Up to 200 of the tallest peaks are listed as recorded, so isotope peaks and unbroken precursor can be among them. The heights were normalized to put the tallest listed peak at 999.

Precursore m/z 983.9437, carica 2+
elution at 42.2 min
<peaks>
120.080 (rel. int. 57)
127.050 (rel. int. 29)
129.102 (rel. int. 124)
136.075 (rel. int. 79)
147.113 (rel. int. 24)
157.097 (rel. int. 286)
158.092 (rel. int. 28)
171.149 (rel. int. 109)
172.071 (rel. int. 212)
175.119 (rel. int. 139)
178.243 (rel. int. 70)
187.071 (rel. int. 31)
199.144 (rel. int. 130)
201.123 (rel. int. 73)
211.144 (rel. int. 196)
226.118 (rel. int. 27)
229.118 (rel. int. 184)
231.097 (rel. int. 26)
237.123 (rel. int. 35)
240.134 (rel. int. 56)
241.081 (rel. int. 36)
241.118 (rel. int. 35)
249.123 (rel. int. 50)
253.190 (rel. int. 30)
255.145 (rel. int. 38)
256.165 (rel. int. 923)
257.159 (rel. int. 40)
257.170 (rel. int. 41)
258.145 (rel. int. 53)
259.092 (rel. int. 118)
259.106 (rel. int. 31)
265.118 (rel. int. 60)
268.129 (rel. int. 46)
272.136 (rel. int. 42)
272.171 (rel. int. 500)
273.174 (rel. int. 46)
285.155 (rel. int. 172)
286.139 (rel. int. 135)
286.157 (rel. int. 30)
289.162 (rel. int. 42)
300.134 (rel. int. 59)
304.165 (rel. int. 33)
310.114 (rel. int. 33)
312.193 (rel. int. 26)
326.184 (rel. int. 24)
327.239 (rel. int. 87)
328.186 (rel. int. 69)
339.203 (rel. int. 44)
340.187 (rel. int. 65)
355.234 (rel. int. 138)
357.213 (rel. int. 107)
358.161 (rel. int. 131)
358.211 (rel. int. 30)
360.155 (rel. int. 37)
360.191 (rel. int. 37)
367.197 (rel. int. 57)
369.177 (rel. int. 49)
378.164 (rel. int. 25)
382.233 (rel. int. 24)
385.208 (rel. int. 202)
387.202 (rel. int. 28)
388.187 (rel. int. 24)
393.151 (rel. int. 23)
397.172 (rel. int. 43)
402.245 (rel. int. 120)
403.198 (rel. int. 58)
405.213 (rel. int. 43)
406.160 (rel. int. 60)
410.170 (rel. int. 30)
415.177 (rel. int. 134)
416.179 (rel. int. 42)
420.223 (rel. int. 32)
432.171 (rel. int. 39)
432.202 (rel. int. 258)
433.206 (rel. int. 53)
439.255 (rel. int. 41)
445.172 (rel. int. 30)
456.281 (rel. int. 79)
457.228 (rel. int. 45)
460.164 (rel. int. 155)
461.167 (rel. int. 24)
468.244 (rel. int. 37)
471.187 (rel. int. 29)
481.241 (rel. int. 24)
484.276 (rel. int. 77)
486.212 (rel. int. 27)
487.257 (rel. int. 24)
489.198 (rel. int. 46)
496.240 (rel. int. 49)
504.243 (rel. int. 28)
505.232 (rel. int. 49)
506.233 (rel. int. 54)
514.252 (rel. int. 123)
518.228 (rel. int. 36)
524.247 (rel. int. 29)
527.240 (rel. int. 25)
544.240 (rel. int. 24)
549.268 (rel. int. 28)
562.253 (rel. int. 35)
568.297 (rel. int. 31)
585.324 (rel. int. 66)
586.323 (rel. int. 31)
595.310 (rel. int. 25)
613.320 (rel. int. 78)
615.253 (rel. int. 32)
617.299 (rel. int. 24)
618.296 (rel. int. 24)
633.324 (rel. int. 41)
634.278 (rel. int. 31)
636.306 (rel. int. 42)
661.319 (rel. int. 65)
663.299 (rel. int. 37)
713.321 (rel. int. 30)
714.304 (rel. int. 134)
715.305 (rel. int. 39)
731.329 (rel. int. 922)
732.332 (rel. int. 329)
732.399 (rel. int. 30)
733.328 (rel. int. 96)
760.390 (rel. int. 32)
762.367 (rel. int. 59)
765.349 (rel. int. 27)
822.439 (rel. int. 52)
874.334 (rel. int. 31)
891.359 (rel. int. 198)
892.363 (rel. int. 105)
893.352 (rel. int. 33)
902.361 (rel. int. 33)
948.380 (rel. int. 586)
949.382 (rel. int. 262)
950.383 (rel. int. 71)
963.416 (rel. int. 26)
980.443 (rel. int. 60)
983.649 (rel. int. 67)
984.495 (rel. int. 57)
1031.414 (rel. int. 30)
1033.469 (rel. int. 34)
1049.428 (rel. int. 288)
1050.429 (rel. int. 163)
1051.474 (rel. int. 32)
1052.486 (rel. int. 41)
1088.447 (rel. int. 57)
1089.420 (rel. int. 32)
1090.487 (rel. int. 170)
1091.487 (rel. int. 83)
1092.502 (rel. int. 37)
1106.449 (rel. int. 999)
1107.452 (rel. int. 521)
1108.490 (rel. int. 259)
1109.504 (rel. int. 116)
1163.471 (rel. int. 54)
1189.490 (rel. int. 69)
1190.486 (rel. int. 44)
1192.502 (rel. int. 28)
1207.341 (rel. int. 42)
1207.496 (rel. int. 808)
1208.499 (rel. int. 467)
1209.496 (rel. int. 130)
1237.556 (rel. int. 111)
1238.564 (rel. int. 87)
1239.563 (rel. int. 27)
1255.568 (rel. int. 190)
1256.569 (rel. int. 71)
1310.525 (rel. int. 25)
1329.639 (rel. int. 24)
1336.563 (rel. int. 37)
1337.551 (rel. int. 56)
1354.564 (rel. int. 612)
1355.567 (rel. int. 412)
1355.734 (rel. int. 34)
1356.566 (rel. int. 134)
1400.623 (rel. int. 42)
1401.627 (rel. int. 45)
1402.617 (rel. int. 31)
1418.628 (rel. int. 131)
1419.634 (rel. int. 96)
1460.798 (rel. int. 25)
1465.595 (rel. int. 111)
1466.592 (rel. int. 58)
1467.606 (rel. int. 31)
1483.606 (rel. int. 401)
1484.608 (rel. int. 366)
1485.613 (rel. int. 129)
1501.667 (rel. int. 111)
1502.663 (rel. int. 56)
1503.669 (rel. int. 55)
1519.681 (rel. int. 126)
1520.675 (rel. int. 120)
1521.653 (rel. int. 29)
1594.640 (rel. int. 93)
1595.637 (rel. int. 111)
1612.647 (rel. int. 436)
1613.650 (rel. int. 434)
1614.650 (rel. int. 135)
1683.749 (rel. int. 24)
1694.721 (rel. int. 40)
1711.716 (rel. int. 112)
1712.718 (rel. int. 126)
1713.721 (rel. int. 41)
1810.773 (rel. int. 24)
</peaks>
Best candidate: GVVVEEFTGTGC[Carbamidomethyl]PW[Oxidation]C[Carbamidomethyl]PR
ID confidence: 65%
Also possible: GVVVEEFTGTGC[Carbamidomethyl]P[Oxidation]WC[Carbamidomethyl]PR (confidence 5%)
The fragments leave the site open.
Peak assignments (top candidate): 175.119 is y1 +R | 272.171 is y2 +P | 432.202 is y3 +C[Carbamidomethyl] | 634.278 is y4 +W[Oxidation] | 731.329 is y5 +P | 891.359 is y6 +C[Carbamidomethyl] | 948.380 is y7 +G | 1049.428 is y8 +T | 1106.449 is y9 +G | 1207.496 is y10 +T | 1354.564 is y11 +F | 1483.606 is y12 +E | 1612.647 is y13 +E | 1711.716 is y14 +V | 1810.773 is y15 +V | 157.097 is b2 +GV | 256.165 is b3 +V | 355.234 is b4 +V | 484.276 is b5 +E | 613.320 is b6 +E | 760.390 is b7 +F | 158.092 is y1-NH3 | 255.145 is y2-NH3 | 415.177 is y3-NH3 | 714.304 is y5-NH3 | 874.334 is y6-NH3 | 1031.414 is y8-H2O | 1088.447 is y9-H2O | 1089.420 is y9-NH3 | 1189.490 is y10-H2O | 1336.563 is y11-H2O | 1465.595 is y12-H2O | 1594.640 is y13-H2O | 1595.637 is y13-NH3 | 595.310 is b6-H2O | 129.102 is a2 | 327.239 is a4 | 456.281 is a5 | 585.324 is a6 | 171.149 is int. VV-CO | 199.144 is int. VV | 201.123 is int. VE-CO | 229.118 is int. VE | 231.097 is int. EE-CO | 241.081 is int. EE-H2O | 249.123 is int. FT | 259.092 is int. EE | 300.134 is int. PW[Oxidation] | 328.186 is int. VVE | 358.161 is int. VEE | 360.155 is int. EFT-H2O | 378.164 is int. EFT | 406.160 is int. EEF | 457.228 is int. VVEE | 460.164 is int. C[Carbamidomethyl]PW[Oxidation] | 505.232 is int. VEEF | 120.080 is imm F | 257.170 is b3 M+1 | 273.174 is y2 M+1 | 416.179 is y3-NH3 M+1 | 433.206 is y3 M+1 | 461.167 is int. C[Carbamidomethyl]PW[Oxidation] M+1 | 586.323 is a6 M+1 | 715.305 is y5-NH3 M+1 | 732.332 is y5 M+1 | 892.363 is y6 M+1 | 949.382 is y7 M+1 | 950.383 is y7 M+2 | 1050.429 is y8 M+1 | 1107.452 is y9 M+1 | 1190.486 is y10-H2O M+1 | 1208.499 is y10 M+1 | 1209.496 is y10 M+2 | 1355.567 is y11 M+1 | 1356.566 is y11 M+2 | 1466.592 is y12-H2O M+1 | 1467.606 is y12-H2O M+2 | 1484.608 is y12 M+1 | 1485.613 is y12 M+2 | 1613.650 is y13 M+1 | 1614.650 is y13 M+2 | 1712.718 is y14 M+1 | 1713.721 is y14 M+2

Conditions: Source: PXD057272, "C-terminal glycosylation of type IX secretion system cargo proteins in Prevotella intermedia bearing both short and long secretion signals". The origin of the sample is Prevotella intermedia ATCC 25611 = DSM 20706. Digestion: trypsin. Note that the instrument was Orbitrap Fusion Lumos.